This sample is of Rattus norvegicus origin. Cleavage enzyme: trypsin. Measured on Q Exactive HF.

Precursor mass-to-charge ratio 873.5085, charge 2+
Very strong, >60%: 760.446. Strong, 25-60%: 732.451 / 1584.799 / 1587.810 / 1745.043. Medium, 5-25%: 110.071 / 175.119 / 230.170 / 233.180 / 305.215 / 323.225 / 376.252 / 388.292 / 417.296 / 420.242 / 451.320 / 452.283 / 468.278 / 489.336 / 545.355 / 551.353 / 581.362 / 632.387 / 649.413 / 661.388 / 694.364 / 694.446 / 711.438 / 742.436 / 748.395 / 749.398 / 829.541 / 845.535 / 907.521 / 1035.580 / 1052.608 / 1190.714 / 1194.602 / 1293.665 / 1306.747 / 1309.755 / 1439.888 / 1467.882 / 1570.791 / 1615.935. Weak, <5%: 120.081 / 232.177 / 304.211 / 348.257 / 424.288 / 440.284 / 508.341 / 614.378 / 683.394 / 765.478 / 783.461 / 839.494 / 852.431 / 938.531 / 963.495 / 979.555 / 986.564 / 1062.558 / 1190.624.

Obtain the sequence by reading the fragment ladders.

For precursor m/z 873.5085 and charge 2+: neutral mass 1745.002 Da.

From a start of water plus a proton (19.018), the y ions read from the C-terminal end:
y ion 711.438: +692.420 = a stretch of undetermined residues
y ion 839.494: +128.056 = Q
y ion 986.564: +147.070 = F
Remaining mass between the last y ion and MH+: 759.45 = a stretch of undetermined residues

b series, read from the N-terminus, beginning at a proton (1.007):
b1 376.252: +375.245 = A with the terminal +304.21
b2 489.336: +113.084 = L/I
b4 661.388: +172.052 = a gap, perhaps D + G
b5 760.446: +99.058 = V
b6 907.521: +147.075 = F
b7 1035.580: +128.059 = Q
b8 1467.882: +432.302 = K(+304.21)
Last b ion to whole peptide (MH+, less water): 260.12 = a gap, perhaps L/I + M(+15.99), or P + Y

That gives (tmtpro)-AL[172.052 Da]VFQK(tmtpro)[260.12 Da]; these steps do not settle the rest. I and L are not distinguished.

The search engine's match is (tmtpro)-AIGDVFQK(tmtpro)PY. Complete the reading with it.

172.052: GD, 172.048 by calculation
260.12: PY, 260.116 by calculation
Whole peptide: calculated 1745.001 Da, measured 1745.002.

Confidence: almost certain, 99%
Marked peaks:
711.438 y3
839.494 y4
986.564 y5
376.252 b1
489.336 b2
661.388 b4
760.446 b5
907.521 b6
1035.580 b7
1467.882 b8
742.436 b5-H2O
348.257 a1
1439.888 a8
120.081 imm F
305.215 intact tag